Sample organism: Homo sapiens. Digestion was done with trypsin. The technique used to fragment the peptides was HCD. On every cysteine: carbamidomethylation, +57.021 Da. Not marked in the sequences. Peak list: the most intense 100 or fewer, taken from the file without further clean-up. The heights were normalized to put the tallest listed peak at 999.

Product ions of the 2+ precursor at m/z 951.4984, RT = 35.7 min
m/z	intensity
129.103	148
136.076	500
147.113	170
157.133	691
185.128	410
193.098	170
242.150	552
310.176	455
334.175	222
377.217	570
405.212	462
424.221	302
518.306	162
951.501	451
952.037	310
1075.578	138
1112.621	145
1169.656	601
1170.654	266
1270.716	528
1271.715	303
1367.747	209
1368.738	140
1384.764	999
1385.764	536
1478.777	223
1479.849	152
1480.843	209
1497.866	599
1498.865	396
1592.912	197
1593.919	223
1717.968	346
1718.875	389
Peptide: AIGYLNTGYQRQLNYK
Posterior probability: 90%
Molecular formula: C86H132N24O25
Theoretical neutral mass: 1900.9795 Da
Measured neutral mass: 1900.982 Da
Order not shown by the fragments: A1-I2, L5-L13
Annotated peaks:
157.133  a2
377.217  a4
242.150  b3
136.076  Y immonium
405.212  b4
310.176  y2
951.501  prec 2+
185.128  b2
424.221  y3
1478.777  b13
334.175  internal IGY
147.113  y1
129.103  y1-H2O